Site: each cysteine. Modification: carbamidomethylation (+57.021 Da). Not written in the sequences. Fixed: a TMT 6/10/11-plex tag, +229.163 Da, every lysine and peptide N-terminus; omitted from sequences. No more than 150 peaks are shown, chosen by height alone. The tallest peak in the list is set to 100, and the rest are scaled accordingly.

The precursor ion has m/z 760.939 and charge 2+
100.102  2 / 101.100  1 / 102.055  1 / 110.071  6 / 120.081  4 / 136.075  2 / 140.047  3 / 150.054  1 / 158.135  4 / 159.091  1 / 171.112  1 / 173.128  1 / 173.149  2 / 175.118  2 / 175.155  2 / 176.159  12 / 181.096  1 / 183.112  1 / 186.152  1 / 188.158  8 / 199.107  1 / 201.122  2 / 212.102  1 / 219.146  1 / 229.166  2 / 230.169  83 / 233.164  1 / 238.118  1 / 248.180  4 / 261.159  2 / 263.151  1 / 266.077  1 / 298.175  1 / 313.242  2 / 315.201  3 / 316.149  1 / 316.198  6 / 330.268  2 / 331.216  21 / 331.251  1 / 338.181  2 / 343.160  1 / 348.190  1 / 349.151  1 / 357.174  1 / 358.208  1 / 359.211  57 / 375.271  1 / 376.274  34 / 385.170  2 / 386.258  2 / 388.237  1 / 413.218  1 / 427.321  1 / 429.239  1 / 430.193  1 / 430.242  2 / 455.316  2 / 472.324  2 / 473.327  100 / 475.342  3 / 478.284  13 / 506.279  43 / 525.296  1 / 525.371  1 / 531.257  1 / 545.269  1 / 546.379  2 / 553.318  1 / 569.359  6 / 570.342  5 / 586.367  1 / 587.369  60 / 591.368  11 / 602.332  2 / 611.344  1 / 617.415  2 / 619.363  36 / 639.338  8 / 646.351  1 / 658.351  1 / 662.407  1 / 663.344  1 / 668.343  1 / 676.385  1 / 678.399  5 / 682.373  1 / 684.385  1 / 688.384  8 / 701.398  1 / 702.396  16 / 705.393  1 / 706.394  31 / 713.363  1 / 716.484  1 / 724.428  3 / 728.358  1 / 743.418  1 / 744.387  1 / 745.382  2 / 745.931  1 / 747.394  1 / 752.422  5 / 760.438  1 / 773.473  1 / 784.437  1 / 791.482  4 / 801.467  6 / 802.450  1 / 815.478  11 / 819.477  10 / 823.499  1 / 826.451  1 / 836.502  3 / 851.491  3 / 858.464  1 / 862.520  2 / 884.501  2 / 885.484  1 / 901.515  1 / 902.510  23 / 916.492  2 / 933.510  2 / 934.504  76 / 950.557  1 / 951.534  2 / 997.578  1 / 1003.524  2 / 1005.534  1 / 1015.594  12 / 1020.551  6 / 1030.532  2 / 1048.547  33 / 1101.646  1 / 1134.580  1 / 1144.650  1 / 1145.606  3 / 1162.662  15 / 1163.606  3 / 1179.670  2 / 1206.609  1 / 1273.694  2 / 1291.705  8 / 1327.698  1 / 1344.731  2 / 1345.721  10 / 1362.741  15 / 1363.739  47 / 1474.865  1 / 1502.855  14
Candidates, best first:
- EFLSLDNPK (0.99)
Modifications: only the fixed ones | Calculated monoisotopic mass: 1519.8652 Da | Share of listed intensity explained: 74% | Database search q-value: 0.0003 | Protein match: Uncharacterized protein (NEMVEDRAFT_v1g115630, A7SEW2) | Species: Nematostella vectensis | Observed mass: 1519.863 Da | Stretches of unproven order: none
Fragment assignments: 102.055 = imm(E), 120.081 = imm(F), 173.128 = int. LS-CO, 183.112 = int. LS-H2O, 201.122 = int. LS, 212.102 = int. NP, 230.169 = whole tag, 233.164 = int. FL-CO, 261.159 = int. FL, 316.149 = int. SLD, 331.216 = a1, 343.160 = int. LDN, 348.190 = int. FLS, 359.211 = b1, 376.274 = y1, 430.193 = int. SLDN, 455.316 = y2-H2O, 473.327 = y2, 478.284 = a2, 506.279 = b2, 569.359 = y3-H2O, 570.342 = y3-NH3, 587.369 = y3, 591.368 = a3, 619.363 = b3, 678.399 = a4, 684.385 = y4-H2O, 688.384 = b4-H2O, 702.396 = y4, 706.394 = b4, 752.422 = precursor-NH3 2+, 791.482 = a5, 801.467 = b5-H2O, 815.478 = y5, 819.477 = b5, 884.501 = y6-H2O, 885.484 = y6-NH3, 902.510 = y6, 916.492 = b6-H2O, 934.504 = b6, 997.578 = y7-H2O, 1015.594 = y7, 1020.551 = a7, 1030.532 = b7-H2O, 1048.547 = b7, 1144.650 = y8-H2O, 1145.606 = b8, 1162.662 = y8

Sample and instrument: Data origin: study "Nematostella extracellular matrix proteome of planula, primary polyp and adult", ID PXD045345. Sample: Nematostella vectensis. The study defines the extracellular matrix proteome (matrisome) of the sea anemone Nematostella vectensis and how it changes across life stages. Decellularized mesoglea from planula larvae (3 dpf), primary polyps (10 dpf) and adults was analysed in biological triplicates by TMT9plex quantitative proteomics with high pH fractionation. Recorded for this sample: material: decellularized mesoglea (extracellular matrix). Proteolytic enzyme: trypsin. Instrument used: Q Exactive.